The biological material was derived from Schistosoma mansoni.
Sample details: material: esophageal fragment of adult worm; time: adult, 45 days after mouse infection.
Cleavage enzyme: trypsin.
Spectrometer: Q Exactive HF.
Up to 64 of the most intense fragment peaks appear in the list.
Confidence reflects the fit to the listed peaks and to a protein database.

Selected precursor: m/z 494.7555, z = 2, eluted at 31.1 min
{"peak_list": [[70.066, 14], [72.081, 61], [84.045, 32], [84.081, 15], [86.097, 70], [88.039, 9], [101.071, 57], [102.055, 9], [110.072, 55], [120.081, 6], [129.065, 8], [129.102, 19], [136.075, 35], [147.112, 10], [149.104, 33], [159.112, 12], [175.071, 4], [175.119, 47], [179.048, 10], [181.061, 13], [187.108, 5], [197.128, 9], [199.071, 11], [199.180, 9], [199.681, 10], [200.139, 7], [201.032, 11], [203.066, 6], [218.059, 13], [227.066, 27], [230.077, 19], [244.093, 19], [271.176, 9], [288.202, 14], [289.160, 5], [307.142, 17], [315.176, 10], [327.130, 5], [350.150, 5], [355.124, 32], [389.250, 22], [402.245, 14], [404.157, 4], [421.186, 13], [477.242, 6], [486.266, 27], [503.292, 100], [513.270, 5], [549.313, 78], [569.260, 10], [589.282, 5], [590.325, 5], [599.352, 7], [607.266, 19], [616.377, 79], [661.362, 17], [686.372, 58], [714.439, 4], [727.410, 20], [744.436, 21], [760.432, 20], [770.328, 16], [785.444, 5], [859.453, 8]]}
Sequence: EDQLNTLR
Confidence: confident, 99%
Modifications: none; Mass error: -2.1 ppm; Bond coverage: 6 of 7; Observed mass: 987.496 Da; Order not fixed by the main ion series: E1-D2
Ions assigned:
84.05	immonium E-18
86.10	immonium L/I
88.04	immonium D
101.07	immonium Q
102.06	a1
175.12	y1
227.07	b2-18
271.18	y2-17
288.20	y2
355.12	b3-18
389.25	y3
486.27	y4-17
503.29	y4
599.35	y5-17
616.38	y5
727.41	y6-17
744.44	y6